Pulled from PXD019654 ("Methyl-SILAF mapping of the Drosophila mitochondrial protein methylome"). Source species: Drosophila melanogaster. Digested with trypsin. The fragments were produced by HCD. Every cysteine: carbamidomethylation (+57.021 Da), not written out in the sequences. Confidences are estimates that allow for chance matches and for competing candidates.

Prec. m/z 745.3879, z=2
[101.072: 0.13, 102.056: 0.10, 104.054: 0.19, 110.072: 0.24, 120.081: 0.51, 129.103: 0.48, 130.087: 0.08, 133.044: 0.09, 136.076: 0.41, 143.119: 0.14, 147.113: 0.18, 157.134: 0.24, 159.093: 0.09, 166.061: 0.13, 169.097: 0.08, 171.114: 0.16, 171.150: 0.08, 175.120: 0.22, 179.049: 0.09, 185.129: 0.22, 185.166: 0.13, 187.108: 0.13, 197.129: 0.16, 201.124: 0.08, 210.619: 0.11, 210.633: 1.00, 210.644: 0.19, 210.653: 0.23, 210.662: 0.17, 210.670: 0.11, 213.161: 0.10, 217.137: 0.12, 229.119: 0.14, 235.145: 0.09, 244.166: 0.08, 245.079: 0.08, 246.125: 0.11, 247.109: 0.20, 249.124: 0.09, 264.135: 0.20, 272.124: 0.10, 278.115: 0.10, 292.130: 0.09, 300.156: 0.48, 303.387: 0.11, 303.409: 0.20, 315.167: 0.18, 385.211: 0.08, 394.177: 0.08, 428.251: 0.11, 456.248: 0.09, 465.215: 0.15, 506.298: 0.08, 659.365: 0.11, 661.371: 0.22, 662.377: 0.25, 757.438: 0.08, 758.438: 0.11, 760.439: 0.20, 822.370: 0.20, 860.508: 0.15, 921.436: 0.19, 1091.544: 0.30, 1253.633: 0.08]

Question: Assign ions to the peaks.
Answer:
147.113 → y1 +K
394.177 → y3 +CS
465.215 → y4 +A
822.370 → y7 +DEI
921.436 → y8 +V
1091.544 → y10 +GL
185.129 → b2 +AL
300.156 → b3 +D
456.248 → b5 +VG
129.103 → y1-H2O
130.087 → y1-NH3
157.134 → a2
428.251 → a5
102.056 → imm. E
133.044 → imm. C(cam)

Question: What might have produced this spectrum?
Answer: ALDVGLVDEIACSK (high, 99%)

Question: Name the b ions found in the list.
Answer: b2, b3 and b5.

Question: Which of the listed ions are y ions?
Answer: y1, y3, y4, y7, y8 and y10.

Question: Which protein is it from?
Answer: Enoyl-CoA delta isomerase 1, mitochondrial (CG4592, Q6NN20), residues 202 to 215; number of other genes with the same peptide: 1.

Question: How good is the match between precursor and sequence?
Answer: The m/z calculates to 745.3820, so the error is +8.0 ppm.